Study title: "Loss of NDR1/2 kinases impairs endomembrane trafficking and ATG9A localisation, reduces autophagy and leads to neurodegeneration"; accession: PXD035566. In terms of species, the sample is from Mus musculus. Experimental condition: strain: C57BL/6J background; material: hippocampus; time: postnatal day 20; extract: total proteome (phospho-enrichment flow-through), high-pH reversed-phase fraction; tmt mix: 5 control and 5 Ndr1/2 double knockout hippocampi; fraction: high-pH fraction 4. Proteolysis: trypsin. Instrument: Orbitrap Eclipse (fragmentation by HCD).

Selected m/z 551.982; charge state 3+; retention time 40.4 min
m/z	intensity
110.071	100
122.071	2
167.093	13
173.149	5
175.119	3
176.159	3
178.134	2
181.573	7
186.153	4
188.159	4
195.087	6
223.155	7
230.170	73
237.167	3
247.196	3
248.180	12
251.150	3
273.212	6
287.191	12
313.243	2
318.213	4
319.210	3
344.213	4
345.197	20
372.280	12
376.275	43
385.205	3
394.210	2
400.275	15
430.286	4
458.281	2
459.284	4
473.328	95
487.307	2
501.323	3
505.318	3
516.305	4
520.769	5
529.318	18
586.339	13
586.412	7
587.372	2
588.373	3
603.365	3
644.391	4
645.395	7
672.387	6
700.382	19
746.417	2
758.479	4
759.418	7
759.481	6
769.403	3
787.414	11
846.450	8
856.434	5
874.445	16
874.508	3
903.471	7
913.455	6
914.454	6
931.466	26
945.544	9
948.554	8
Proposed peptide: (tmt)-GIEGNSSGHLPK(tmt)
Estimated probability: 0.99
Formula: C66[13C]8H122N18[15N]2O22
Calculated mass: 1652.9252 Da
Protein's organism: Mus musculus
Neutral mass: 1652.924 Da
Order taken from the database: none
Labelled peaks: y1 = 376.275, y2 = 473.328, y2^2+ = 237.167, y3 = 586.412, b1 = 287.191, b2 = 400.275, b3 = 529.318, b4 = 586.339, b5 = 700.382, b6 = 787.414, b7 = 874.445, b8 = 931.466, b6-H2O = 769.403, b7-H2O = 856.434, b8-H2O = 913.455, a2 = 372.280, a3 = 501.323, a5 = 672.387, a6 = 759.418, a7 = 846.450, a8 = 903.471, internal GH-CO = 167.093, internal GH = 195.087, internal HL-CO = 223.155, internal HL = 251.150, Imm-H = 110.071, intact tag = 230.170, b8-H2O isotope = 914.454